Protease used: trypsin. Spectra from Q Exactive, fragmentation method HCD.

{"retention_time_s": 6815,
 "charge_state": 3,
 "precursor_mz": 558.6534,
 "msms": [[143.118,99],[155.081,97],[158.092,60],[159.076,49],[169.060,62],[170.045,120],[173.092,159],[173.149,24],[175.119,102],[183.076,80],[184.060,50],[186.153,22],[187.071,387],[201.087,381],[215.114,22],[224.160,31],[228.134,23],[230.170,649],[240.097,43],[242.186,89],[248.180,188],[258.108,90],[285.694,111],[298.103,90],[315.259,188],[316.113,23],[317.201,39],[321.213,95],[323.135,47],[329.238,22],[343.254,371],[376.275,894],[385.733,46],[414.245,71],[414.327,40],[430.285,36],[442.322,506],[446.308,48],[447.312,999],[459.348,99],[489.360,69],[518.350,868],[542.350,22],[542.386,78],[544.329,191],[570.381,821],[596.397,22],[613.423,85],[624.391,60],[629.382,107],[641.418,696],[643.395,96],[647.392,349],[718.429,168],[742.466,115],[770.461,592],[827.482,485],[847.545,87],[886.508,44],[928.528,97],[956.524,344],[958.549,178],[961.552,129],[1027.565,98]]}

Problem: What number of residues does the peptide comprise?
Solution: The peptide has 12 residues.

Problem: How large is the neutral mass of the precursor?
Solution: Neutral mass: 1672.938 Da; formula: (m/z − 1.00728) × 3.

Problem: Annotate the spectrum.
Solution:
376.275: y(1)
447.312: y(2)
224.160: y(2)^2
518.350: y(3)
647.392: y(4)
718.429: y(5)
343.254: b(1)
442.322: b(2)
570.381: b(3)
641.418: b(4)
770.461: b(5)
827.482: b(6)
956.524: b(7)
1027.565: b(8)
430.285: y(2)-NH3
629.382: y(4)-H2O
624.391: b(4)-NH3
315.259: a(1)
414.327: a(2)
542.386: a(3)
613.423: a(4)
742.466: a(5)
928.528: a(7)
159.076: int. EG-CO
169.060: int. EG-H2O
173.092: int. AE-CO
183.076: int. AE-H2O
187.071: int. EG
201.087: int. AE
228.134: int. VQ
240.097: int. AEG-H2O
258.108: int. AEG
298.103: int. EGE-H2O
316.113: int. EGE
230.170: tag ion

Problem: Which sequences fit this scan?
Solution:
1) [TMT6plex]-IVQAEGEAEAAK[TMT6plex] (confident, 99%)

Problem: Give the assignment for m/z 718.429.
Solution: What appears at m/z 718.429 is y(5), namely the last 5 residues (AEAAK), charge 1+.

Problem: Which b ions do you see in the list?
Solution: b1, b2, b3, b4, b5, b6, b7 and b8.